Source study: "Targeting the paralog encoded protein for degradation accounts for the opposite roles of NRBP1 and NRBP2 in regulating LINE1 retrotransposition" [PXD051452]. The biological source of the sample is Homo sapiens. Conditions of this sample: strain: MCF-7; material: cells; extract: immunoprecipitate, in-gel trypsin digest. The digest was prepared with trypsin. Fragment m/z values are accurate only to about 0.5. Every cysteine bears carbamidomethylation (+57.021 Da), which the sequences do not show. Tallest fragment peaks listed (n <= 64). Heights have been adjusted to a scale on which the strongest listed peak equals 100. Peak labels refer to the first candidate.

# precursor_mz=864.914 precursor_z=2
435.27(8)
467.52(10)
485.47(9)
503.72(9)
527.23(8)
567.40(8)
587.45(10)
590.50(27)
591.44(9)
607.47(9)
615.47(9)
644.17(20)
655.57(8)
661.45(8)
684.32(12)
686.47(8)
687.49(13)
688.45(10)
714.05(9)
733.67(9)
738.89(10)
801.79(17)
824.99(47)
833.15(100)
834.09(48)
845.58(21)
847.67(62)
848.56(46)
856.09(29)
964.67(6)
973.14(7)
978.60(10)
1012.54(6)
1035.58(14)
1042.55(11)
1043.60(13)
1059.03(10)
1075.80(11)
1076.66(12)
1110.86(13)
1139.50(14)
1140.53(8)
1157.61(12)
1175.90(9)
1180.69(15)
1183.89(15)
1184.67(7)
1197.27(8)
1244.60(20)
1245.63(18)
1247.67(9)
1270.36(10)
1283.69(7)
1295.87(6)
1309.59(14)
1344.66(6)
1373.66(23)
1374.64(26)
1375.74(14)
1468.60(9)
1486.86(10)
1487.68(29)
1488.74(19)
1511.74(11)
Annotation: 590.50 -> y5, 661.45 -> y6, 1042.55 -> y9, 1157.61 -> y10, 1244.60 -> y11, 1373.66 -> y12, 1486.86 -> y13, 1139.50 -> b10, 687.49 -> b6 or y12^2+, 856.09 -> precursor-H2O^2+, 591.44 -> y5 13C, 1245.63 -> y11 13C
Ranking:
1) NKLESDYM(ox)AASSQLR - almost certain
Mods: oxidation on M8
Molecular formula: C71H117N21O27S
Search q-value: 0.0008
Observed mass: 1727.813 Da
Residues whose order the peaks leave open: N1-K2, Y7-A9, S11-R15